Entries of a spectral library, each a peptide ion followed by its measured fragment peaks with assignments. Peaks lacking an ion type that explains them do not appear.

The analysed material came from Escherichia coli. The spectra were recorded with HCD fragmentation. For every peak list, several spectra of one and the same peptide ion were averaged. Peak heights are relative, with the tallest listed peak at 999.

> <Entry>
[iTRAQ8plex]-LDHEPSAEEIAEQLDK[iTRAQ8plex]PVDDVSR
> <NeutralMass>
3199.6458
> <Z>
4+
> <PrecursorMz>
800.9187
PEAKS
productMz 101.072 rel 72 annotation Q immonium
productMz 102.056 rel 249 annotation E immonium
productMz 110.072 rel 999 annotation H immonium
productMz 157.098 rel 144 annotation int. PS-CO
productMz 167.083 rel 95 annotation int. PS-H2O
productMz 175.120 rel 185 annotation y1
productMz 185.094 rel 105 annotation int. PS
productMz 201.089 rel 107 annotation int. AE
productMz 238.120 rel 112 annotation int. PSA-H2O
productMz 256.131 rel 104 annotation int. PSA
productMz 259.095 rel 663 annotation int. EE
productMz 305.212 rel 181 annotation tag ion
productMz 335.696 rel 523 annotation b3++
productMz 361.222 rel 239 annotation y3
productMz 385.174 rel 137 annotation int. EPSA
productMz 400.218 rel 412 annotation b4++
productMz 418.297 rel 200 annotation b1
productMz 448.745 rel 136 annotation b5++
productMz 476.250 rel 272 annotation y4
productMz 483.255 rel 84 annotation b6-H2O++
productMz 492.260 rel 106 annotation b6++
productMz 514.218 rel 173 annotation int. PSAEE
productMz 533.324 rel 866 annotation b2
productMz 591.277 rel 105 annotation y5
productMz 592.300 rel 212 annotation b8++
productMz 610.356 rel 254 annotation y8++
productMz 642.391 rel 99 annotation a3
productMz 656.823 rel 340 annotation b9++
productMz 670.386 rel 240 annotation b3
productMz 724.411 rel 80 annotation y10++
productMz 787.399 rel 450 annotation y7
productMz 852.964 rel 84 annotation y12++
productMz 888.482 rel 193 annotation y13++
productMz 945.021 rel 73 annotation y14++
productMz 1201.631 rel 142 annotation y19++
productMz 1219.705 rel 102 annotation y8
Confidence: near certain, 99%

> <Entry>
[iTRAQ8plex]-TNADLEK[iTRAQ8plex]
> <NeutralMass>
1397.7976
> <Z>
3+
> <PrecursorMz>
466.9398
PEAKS
productMz 102.056 rel 370 annotation E immonium
productMz 305.211 rel 284 annotation tag ion
productMz 406.259 rel 185 annotation b1
productMz 451.317 rel 999 annotation y1
productMz 502.292 rel 74 annotation b2-H2O
productMz 520.303 rel 516 annotation b2
productMz 521.300 rel 100 annotation b2 13C
productMz 562.351 rel 329 annotation y2-H2O
productMz 580.361 rel 383 annotation y2
productMz 591.341 rel 160 annotation b3
productMz 689.343 rel 92 annotation b4-NH3
productMz 693.446 rel 80 annotation y3
productMz 706.368 rel 789 annotation b4
Confidence: near certain, 99%

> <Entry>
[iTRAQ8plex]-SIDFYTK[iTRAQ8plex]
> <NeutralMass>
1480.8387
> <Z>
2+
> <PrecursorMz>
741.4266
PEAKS
productMz 136.076 rel 288 annotation Y immonium
productMz 305.211 rel 495 annotation tag ion
productMz 392.243 rel 605 annotation b1
productMz 451.318 rel 684 annotation y1
productMz 505.327 rel 208 annotation b2
productMz 552.365 rel 205 annotation y2
productMz 602.346 rel 181 annotation b3-H2O
productMz 620.356 rel 999 annotation b3
productMz 767.425 rel 328 annotation b4
productMz 862.496 rel 314 annotation y4
productMz 902.486 rel 131 annotation a5
productMz 930.481 rel 228 annotation b5
productMz 977.530 rel 187 annotation y5
productMz 1031.544 rel 134 annotation b6
Confidence: near certain, 99%

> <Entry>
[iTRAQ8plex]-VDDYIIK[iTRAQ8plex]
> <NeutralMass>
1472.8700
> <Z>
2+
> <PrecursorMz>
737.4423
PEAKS
productMz 136.077 rel 415 annotation Y immonium
productMz 305.212 rel 597 annotation tag ion
productMz 376.289 rel 153 annotation a1
productMz 404.281 rel 793 annotation b1
productMz 451.319 rel 999 annotation y1
productMz 519.309 rel 533 annotation b2
productMz 564.406 rel 445 annotation y2
productMz 634.338 rel 918 annotation b3
productMz 769.408 rel 145 annotation a4
productMz 797.403 rel 634 annotation b4
productMz 840.557 rel 169 annotation y4
productMz 910.488 rel 547 annotation b5
productMz 955.584 rel 145 annotation y5
productMz 1023.574 rel 301 annotation b6
productMz 1070.616 rel 184 annotation y6
Confidence: near certain, 99%